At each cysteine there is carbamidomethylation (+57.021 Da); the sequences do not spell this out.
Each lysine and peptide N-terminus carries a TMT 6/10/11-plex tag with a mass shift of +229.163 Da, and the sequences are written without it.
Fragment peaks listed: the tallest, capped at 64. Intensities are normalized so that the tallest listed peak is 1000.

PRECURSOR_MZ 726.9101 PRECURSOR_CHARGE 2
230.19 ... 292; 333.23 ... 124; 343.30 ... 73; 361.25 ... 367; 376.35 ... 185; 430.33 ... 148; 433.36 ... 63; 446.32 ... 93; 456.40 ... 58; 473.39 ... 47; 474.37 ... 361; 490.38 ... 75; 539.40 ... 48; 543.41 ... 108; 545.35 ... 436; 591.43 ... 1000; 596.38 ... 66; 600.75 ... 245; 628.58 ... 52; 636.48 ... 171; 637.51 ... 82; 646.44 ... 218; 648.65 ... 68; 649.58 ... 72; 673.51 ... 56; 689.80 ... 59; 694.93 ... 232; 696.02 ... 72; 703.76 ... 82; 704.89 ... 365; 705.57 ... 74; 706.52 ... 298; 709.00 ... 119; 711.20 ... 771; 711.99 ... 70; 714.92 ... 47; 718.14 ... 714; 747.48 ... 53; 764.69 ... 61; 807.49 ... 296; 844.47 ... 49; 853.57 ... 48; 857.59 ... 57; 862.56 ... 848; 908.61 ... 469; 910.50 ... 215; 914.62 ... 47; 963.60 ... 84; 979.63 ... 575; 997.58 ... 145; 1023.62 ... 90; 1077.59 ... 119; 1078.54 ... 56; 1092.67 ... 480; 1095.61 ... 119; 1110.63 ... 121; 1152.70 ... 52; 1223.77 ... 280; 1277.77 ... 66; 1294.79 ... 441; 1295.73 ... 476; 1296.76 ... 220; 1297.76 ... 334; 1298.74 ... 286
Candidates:
1) MLATTDTNK (99%)
PTMs: only the fixed ones | Monoisotopic mass: 1451.8060 Da | Precursor error: -0.2 ppm | Backbone bonds with an ion: 8 of 8 | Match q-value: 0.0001 | Protein: Ras-responsive element-binding protein 1 (RREB1, Q92766) | Protein positions: 1184-1192 | Observed mass: 1451.806 Da | Order not fixed by the main ion series: none
Fragment matches:
m/z 591.43: y3
m/z 862.56: b6
m/z 718.14: p-H2O^2
m/z 979.63: y7
m/z 1092.67: y8
m/z 908.61: y6
m/z 545.35: b3
m/z 361.25: b1
m/z 474.37: b2
m/z 706.52: y4
m/z 807.49: y5
m/z 646.44: b4
m/z 376.35: y1
m/z 333.23: a1
m/z 1077.59: b8
m/z 446.32: a2
m/z 963.60: b7
m/z 490.38: y2
m/z 456.40: b2-H2O
m/z 1078.54: b8 isotope
m/z 747.48: b5
m/z 628.58: b4-H2O
m/z 844.47: b6-H2O
m/z 473.39: y2-NH3

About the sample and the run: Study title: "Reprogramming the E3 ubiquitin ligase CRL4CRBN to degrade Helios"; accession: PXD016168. The sample was taken from Homo sapiens. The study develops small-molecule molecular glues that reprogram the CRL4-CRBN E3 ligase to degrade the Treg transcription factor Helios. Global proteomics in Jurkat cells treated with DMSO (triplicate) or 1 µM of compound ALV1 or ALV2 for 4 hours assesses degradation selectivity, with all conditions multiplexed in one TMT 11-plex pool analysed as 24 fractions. Experimental condition: run type: fraction series; strain: Jurkat; material: cells; health: T-cell acute lymphoblastic leukemia cell line; time: 4 hours; tmt channels: vehicle (DMSO) x3, ALV1 1 µM, ALV2 1 µM; fraction: 17. Digestion enzyme: trypsin. Fragmentation was carried out by CID, with Orbitrap Fusion Lumos as the instrument. Fragment tolerance: 0.5 m/z.